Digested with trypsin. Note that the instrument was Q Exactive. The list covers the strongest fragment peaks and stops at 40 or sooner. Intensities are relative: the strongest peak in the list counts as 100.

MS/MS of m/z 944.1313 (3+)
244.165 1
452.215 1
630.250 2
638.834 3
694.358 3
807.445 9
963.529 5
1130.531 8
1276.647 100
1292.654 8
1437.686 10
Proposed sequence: TFAENVQSGLTVFC(+57.02)PTDGVITAFMPK
Posterior probability: 0.60
Observed mass: 2829.372 Da
Peak assignments:
y2	244.17
y12(2+)	638.83
y6	694.36
y7	807.45
y9	963.53
b11-H2O	1130.53
y12	1276.65